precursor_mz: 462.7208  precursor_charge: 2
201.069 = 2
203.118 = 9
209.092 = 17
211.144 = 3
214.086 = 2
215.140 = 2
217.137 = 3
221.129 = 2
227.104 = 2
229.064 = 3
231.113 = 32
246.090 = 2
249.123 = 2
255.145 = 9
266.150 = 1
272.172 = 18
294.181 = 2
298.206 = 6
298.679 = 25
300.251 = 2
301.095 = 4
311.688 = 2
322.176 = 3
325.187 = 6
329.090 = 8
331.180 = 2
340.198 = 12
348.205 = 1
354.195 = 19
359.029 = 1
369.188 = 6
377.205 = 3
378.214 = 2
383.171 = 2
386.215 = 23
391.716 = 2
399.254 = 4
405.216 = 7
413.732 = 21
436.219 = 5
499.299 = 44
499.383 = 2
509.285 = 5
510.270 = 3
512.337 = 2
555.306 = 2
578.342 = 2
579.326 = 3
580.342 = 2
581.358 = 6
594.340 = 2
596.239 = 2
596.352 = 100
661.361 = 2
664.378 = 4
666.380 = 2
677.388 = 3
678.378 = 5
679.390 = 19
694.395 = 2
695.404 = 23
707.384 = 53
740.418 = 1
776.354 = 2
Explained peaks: y2 at 272.172, y3 at 386.215, y4 at 499.299, y5 at 596.352, y5^2+ at 298.679, b2 at 329.090, y2-NH3 at 255.145, y3-NH3 at 369.188, y5-NH3 at 579.326, y6-H3PO4 at 679.390, y6-H3PO4^2+ at 340.198, b2-H3PO4 at 231.113, a2 at 301.095, parent-H3PO4^2+ at 413.732, internal PL at 211.144, internal PLN at 325.187
Best match: FT(+79.97)PLNPR, 0.99
Error: +0.5 ppm; Cleavages seen: 4 of 6; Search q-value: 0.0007; Precursor neutral mass: 923.427 Da; Residues whose order the peaks leave open: F1-T2, P6-R7

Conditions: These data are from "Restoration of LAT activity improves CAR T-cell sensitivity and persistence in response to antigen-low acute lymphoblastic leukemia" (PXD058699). The sample under study is from Homo sapiens. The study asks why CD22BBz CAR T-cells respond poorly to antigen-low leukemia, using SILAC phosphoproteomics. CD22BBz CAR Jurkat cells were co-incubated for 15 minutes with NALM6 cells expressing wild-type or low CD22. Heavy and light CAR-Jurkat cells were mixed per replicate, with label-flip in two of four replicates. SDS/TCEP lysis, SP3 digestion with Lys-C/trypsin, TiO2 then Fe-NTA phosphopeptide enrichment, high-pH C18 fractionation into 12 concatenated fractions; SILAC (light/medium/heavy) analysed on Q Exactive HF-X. Recorded for this sample: strain: Jurkat (CD22BBz CAR clone) co-incubated with NALM6; material: cells; time: 15 min co-incubation; extract: phosphopeptides (TiO2 and Fe-NTA enrichment); fraction: high pH fraction 5. enzyme=trypsin. Fragment spectra were generated by HCD and measured on Q Exactive HF-X.